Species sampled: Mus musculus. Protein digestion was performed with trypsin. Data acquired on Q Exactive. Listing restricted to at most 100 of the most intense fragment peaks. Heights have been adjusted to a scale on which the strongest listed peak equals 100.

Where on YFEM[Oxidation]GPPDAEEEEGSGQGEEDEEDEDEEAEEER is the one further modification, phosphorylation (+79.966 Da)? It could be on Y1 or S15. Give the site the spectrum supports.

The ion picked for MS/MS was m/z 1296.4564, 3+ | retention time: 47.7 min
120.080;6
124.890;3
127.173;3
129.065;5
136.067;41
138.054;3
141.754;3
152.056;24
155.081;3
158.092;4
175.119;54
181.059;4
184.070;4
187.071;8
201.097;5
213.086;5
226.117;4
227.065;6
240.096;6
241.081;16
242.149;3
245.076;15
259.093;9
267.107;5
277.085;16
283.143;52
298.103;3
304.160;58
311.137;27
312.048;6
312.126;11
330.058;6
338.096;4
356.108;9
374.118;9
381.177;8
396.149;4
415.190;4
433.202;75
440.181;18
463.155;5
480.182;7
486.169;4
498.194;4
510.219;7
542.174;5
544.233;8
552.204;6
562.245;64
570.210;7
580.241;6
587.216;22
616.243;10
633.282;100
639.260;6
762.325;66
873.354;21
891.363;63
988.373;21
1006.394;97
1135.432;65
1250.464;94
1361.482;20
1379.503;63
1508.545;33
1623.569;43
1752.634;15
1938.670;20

S15 carries the modification: YFEM[Oxidation]GPPDAEEEEGS[Phospho]GQGEEDEEDEDEEAEEER. A fit to b2 at 311.137, b3 at 440.181 and b4 at 587.216 is obtained with S15 and not with Y1.

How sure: very high
Peaks accounted for:
  120.080 F immonium
  155.081 int. GP
  158.092 y1-NH3
  175.119 y1
  187.071 int. DA
  213.086 int. PD
  227.065 int. ED-H2O
  241.081 int. EE-H2O
  245.076 int. ED
  259.093 int. EE
  277.085 int. EM[Oxidation]
  283.143 a2
  304.160 y2
  311.137 b2
  356.108 int. EED-H2O
  374.118 int. EED
  381.177 int. PPDA
  415.190 y3-H2O
  433.202 y3
  440.181 b3
  510.219 int. PPDAE
  544.233 y4-H2O
  562.245 y4
  580.241 b5-CH4SO
  587.216 b4
  633.282 y5
  639.260 int. PPDAEE
  762.325 y6
  873.354 y7-H2O
  891.363 y7
  988.373 y8-H2O
  1006.394 y8
  1135.432 y9
  1250.464 y10
  1361.482 y11-H2O
  1379.503 y11
  1508.545 y12
  1623.569 y13
  1938.670 y16